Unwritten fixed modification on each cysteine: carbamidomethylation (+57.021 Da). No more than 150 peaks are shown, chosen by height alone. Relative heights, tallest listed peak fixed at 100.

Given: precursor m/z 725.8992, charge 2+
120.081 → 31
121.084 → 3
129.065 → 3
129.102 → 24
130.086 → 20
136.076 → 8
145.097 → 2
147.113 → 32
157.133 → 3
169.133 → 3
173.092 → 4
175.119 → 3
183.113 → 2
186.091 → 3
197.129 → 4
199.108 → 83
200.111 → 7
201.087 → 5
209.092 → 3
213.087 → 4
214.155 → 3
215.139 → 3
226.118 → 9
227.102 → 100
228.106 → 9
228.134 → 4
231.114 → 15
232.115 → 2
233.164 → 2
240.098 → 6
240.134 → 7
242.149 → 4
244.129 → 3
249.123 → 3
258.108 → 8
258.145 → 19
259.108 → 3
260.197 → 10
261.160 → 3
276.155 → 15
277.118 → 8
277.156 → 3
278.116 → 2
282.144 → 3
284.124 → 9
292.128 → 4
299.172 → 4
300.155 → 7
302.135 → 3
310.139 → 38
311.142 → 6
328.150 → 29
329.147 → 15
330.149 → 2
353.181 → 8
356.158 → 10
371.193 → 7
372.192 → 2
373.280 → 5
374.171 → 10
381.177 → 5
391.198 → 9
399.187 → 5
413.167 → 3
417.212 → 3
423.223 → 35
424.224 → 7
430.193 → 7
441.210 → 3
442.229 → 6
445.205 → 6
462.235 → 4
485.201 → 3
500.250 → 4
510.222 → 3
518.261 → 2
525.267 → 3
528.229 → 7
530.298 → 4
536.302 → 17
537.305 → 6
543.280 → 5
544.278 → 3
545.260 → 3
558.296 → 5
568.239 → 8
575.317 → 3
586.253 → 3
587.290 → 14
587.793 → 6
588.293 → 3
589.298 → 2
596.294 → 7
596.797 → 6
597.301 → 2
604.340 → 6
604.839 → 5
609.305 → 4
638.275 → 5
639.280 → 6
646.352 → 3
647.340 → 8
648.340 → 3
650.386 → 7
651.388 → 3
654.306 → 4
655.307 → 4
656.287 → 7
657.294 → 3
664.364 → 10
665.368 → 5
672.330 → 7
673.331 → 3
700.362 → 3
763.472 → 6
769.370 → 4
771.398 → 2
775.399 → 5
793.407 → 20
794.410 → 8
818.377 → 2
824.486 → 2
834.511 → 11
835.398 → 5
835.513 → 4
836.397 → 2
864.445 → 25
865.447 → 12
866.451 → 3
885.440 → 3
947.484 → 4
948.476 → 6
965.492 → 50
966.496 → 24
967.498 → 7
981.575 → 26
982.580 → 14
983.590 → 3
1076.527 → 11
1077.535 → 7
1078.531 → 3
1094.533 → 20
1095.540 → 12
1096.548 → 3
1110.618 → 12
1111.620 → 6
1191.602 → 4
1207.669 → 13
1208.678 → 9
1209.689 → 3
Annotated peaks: 147.113 (y1); 120.081 (immonium F); 981.575 (y8); 129.102 (y1-H2O); 130.086 (y1-NH3); 982.580 (y8 13C); 1207.669 (y10); 1110.618 (y9); 834.511 (y7); 260.197 (y2); 1208.678 (y10 13C); 226.118 (b3-H2O); 136.076 (immonium Y); 650.386 (y5); 763.472 (y6); 1111.620 (y9 13C); 604.340 (y10++); 604.839 (y10++ 13C); 373.280 (y3); 835.513 (y7 13C); 1191.602 (b11); 651.388 (y5 13C); 121.084 (immonium F 13C); 1209.689 (y10 13C2); 983.590 (y8 13C2); 244.129 (b3)
Proposed sequence: GSVPEFALNYILK (99%)
Modified residues: none; Error: -2.0 ppm; Intensity explained: 21%; Backbone bonds with an ion: 9 of 12; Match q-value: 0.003; Neutral mass: 1449.784 Da; Order not shown by the fragments: G1-V3, N9-Y10

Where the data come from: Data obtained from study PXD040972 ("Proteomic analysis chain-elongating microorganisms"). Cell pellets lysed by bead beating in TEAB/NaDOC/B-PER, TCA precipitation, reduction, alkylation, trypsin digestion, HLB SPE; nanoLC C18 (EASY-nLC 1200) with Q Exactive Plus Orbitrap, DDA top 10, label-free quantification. The digesting enzyme was trypsin. Fragmented by HCD.